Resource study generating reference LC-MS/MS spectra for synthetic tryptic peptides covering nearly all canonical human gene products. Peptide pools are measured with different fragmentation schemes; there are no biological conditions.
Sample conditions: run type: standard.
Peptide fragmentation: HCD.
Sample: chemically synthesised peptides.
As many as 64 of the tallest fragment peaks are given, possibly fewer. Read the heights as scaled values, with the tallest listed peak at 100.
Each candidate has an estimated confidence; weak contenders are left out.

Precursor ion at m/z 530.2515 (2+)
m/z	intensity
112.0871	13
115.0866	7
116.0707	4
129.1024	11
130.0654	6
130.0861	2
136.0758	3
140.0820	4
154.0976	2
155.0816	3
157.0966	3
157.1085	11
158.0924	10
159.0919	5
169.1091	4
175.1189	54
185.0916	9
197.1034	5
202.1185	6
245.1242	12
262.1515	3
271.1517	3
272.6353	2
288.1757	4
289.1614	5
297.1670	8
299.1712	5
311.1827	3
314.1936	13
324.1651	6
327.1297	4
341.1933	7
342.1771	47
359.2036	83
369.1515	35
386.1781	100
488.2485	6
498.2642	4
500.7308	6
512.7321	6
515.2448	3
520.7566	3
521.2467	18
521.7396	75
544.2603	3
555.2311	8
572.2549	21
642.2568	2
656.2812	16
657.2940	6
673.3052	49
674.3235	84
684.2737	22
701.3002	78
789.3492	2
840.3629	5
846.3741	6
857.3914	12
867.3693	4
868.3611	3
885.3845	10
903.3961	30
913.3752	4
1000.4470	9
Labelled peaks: 112.0871 -> imm. R-NH3, 157.0966 -> internal-PS-CO, 157.1085 -> y1-H2O, 158.0924 -> y1-NH3, 159.0919 -> imm. W, 175.1189 -> y1, 185.0916 -> internal-PS, 197.1034 -> b2-NH3, 245.1242 -> y2-NH3, 262.1515 -> y2, 271.1517 -> b3, 341.1933 -> y3-H2O, 342.1771 -> y3-NH3, 359.2036 -> y3, 369.1515 -> b4-NH3, 386.1781 -> b4, 488.2485 -> y4, 521.2467 -> precursor-H2O^2, 521.7396 -> precursor-NH3^2, 544.2603 -> a5, 555.2311 -> b5-NH3, 572.2549 -> b5, 657.2940 -> y5-NH3, 673.3052 -> a6, 674.3235 -> y5, 684.2737 -> b6-NH3, 701.3002 -> b6, 789.3492 -> y6, 846.3741 -> y7, 857.3914 -> a8, 867.3693 -> b8-H2O, 868.3611 -> b8-NH3, 885.3845 -> b8, 903.3961 -> y8
Suggested sequence: RGGDWEPSR [firm, 99%]
PTMs: none; Chemical formula: C44H66N16O15; Calculated mass: 1058.4894 Da; Explained intensity: 84%; Bond coverage: 8 of 8; Residues the ladder does not order: none